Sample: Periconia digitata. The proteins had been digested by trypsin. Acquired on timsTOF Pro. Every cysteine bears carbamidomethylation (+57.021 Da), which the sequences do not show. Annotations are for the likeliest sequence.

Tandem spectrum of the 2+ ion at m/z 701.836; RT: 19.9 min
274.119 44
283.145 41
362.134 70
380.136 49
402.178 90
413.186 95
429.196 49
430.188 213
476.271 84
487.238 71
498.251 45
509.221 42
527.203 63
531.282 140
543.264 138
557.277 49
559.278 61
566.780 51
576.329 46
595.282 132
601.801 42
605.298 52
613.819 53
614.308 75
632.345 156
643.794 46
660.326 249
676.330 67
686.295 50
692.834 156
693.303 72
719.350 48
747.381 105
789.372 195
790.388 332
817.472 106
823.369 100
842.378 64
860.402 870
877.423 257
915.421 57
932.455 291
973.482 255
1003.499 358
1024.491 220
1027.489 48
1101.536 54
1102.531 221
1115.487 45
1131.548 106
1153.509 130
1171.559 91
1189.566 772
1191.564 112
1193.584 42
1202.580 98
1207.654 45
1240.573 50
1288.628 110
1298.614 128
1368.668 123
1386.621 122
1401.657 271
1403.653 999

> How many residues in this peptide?
12 residues.

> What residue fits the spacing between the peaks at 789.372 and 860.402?
The observed gap, 71.030, agrees with the residue mass of alanine (A), 71.037.

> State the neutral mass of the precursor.
Mass (neutral) 1401.657 Da, computed as (m/z − 1.00728) × 2.

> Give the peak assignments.
531.282 is y4 | 660.326 is y5 | 789.372 is y6 | 860.402 is y7 | 973.482 is y8 | 487.238 is y8^2+ | 1102.531 is y9 | 1189.566 is y10 | 595.282 is y10^2+ | 1288.628 is y11 | 430.188 is b4 | 614.308 is b6 | 1115.487 is b10 | 842.378 is y7-H2O | 543.264 is y9-NH3^2+ | 1171.559 is y10-H2O | 692.834 is p-H2O^2+

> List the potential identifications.
NVSEIAEEQDLR (prob. 99%)

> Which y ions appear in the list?
y4, y5, y6, y7, y8, y9, y10 and y11.

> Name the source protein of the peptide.
Eukaryotic translation initiation factor 3 subunit G (TIF35, A0A9W4UKA0), residues 205 to 216.